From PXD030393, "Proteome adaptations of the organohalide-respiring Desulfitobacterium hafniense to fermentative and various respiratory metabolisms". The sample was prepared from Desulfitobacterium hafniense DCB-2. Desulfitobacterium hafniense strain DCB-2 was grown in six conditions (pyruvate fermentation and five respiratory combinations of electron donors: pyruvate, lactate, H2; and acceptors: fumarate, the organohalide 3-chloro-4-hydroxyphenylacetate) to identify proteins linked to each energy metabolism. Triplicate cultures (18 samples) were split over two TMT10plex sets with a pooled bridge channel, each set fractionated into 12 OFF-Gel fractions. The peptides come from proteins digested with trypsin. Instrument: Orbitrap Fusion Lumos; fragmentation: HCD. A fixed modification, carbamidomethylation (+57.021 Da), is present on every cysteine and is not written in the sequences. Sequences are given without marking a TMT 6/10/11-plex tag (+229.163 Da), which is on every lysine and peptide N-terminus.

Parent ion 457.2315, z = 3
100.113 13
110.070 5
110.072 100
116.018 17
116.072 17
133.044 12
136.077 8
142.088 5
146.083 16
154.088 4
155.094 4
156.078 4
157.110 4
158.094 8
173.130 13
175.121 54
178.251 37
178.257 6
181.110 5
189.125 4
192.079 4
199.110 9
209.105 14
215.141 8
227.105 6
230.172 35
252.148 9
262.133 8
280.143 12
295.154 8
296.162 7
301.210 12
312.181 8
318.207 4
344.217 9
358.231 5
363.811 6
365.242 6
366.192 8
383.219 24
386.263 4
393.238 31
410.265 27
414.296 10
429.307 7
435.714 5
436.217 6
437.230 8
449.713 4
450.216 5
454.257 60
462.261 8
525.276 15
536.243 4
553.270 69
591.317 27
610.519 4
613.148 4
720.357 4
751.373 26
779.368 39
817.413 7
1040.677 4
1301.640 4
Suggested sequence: YCPEHAAHR - 0.99
PTMs: only the fixed ones
Intensity explained: 67%
Backbone bonds with an ion: 8 of 8
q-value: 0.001
Order taken from the database: none
Assignments:
H immonium	110.07
C(cam) immonium	133.04
Y immonium	136.08
y1-H2O	157.11
y1-NH3	158.09
y1	175.12
internal HA-CO	181.11
internal PE-CO	199.11
internal HA	209.11
internal PE	227.11
tag ion	230.17
internal HAA	280.14
y2-NH3	295.15
y5^2	296.16
y2	312.18
a1	365.24
y3-NH3	366.19
y3	383.22
b1	393.24
y4-NH3	437.23
b5-H2O^2	449.71
y4	454.26
a2	525.28
b2	553.27
y5	591.32
y6	720.36
a4	751.37
b4	779.37
y7	817.41